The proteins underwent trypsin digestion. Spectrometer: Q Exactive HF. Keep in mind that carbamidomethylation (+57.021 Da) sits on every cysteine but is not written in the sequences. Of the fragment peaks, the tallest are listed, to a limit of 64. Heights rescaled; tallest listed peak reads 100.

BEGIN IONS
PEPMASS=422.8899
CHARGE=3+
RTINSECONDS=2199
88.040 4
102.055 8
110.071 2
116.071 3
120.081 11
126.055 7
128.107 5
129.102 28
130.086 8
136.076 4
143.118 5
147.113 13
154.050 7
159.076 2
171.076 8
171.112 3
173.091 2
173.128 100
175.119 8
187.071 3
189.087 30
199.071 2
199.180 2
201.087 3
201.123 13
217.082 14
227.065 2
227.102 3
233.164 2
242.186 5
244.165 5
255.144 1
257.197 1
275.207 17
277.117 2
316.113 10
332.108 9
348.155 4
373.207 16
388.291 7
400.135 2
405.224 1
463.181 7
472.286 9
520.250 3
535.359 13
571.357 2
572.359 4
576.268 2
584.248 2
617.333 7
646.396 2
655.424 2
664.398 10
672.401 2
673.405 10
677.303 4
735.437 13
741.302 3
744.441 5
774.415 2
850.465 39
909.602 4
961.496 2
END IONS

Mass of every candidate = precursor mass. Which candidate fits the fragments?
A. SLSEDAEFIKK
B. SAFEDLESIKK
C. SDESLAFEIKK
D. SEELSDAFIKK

Answer: A

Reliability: 99%
Fragment annotation: imm D at 88.040, imm E at 102.055, imm F at 120.081, y1-H2O+ at 129.102, y1-NH3+ at 130.086, y1+ at 147.113, DA-CO internal at 159.076, AE-CO internal at 173.091, a2+ at 173.128, DA internal at 187.071, SE-CO internal at 189.087, SE-H2O internal at 199.071, AE internal at 201.087, b2+ at 201.123, SE internal at 217.082, IK internal at 242.186, y2-H2O+ at 257.197, y2+ at 275.207, EF internal at 277.117, EDA internal at 316.113, SED internal at 332.108, AEF internal at 348.155, y3+ at 388.291, DAEF internal at 463.181, y4+ at 535.359, y5-H2O+ at 646.396, y5+ at 664.398, y6+ at 735.437, y7+ at 850.465, y8-H2O+ at 961.496